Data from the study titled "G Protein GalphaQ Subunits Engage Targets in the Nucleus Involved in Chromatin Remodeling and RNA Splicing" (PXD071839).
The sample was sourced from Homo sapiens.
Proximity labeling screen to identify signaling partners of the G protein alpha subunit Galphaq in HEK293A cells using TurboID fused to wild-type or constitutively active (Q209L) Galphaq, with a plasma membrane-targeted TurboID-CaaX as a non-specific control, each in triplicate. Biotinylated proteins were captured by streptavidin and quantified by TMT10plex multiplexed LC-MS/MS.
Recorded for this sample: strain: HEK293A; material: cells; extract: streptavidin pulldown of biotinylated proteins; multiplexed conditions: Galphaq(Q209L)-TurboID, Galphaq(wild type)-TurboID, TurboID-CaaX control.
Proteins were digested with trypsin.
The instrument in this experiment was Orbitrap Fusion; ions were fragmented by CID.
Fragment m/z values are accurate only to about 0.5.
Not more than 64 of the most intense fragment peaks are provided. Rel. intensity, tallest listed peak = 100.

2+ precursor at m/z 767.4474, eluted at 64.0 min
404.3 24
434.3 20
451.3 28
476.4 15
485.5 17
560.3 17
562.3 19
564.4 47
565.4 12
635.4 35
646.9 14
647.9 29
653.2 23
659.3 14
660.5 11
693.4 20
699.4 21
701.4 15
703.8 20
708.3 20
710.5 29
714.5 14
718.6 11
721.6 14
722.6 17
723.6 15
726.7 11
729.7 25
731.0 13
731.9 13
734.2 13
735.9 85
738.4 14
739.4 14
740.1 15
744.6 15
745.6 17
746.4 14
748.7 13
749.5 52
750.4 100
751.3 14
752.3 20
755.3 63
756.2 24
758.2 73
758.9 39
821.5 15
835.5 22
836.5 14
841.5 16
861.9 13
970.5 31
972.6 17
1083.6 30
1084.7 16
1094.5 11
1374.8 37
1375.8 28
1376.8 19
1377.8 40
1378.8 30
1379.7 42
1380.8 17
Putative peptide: [+304.2071]-EQHAAELK[+304.2071]
Confidence: confident
Calculated mass: 1532.8808 Da | Precursor mass error: -0.4 ppm | Explained intensity: 26% | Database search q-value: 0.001 | Organism: Homo sapiens | Neutral mass: 1532.880 Da | Order not fixed by the main ion series: E1-Q2
Annotation: {"451.3": "y1", "564.4": "y2", "693.4": "y3", "835.5": "y5", "972.6": "y6", "562.3": "b2", "699.4": "b3", "841.5": "b5", "970.5": "b6", "1083.6": "b7", "752.3": "b4-H2O", "434.3": "b1 or y1-NH3", "758.2": "precursor-H2O++", "565.4": "y2 13C", "836.5": "y5 13C", "1084.7": "b7 13C"}